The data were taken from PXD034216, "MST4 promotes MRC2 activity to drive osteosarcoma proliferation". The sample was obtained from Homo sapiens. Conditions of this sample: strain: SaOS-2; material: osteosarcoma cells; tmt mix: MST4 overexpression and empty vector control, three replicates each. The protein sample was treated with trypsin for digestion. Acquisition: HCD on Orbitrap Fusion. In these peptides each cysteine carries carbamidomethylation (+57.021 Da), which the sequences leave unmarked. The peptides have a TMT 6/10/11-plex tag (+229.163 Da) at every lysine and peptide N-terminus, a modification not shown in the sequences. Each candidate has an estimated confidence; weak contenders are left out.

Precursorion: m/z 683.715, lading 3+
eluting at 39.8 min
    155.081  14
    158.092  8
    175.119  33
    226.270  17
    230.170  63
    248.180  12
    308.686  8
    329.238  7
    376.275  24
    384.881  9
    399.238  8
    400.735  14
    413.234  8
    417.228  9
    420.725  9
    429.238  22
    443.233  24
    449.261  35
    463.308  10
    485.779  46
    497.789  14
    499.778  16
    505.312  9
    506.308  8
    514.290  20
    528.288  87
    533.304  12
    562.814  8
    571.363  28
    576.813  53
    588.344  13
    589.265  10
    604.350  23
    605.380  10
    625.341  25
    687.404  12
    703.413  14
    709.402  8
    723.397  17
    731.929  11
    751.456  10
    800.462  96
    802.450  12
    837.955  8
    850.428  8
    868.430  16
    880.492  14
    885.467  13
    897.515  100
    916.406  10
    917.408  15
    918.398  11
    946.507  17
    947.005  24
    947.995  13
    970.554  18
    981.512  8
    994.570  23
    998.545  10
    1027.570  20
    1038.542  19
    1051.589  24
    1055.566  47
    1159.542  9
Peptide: EREGPSLGPPPVASALSR, 0.99
Molecular formula: C86[13C]4H150N25[15N]O28
Share of listed intensity explained: 64%
Bond coverage: 10 of 17
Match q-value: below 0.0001
From protein: E3 ubiquitin-protein ligase BRE1B (RNF40, O75150)
Species: Homo sapiens
Neutral mass: 2048.123 Da
Peak identities: 897.515 -> y9; 800.462 -> y8; 528.288 -> b8 2+; 230.170 -> cleaved tag; 576.813 -> b9 2+; 1055.566 -> b8; 449.261 -> y9 2+; 175.119 -> y1; 625.341 -> b10 2+; 443.233 -> b6 2+; 1051.589 -> y11; 994.570 -> y10; 1027.570 -> a8; 1038.542 -> b8-NH3; 970.554 -> a7; 723.397 -> b12 2+; 868.430 -> b6-NH3; 499.778 -> b7 2+; 703.413 -> y7; 880.492 -> y9-NH3; 155.081 -> int GP; 497.789 -> y10 2+; 400.735 -> y8 2+; 885.467 -> b6; 533.304 -> y5; 998.545 -> b7; 158.092 -> y1-NH3; 837.955 -> b15 2+; 981.512 -> b7-NH3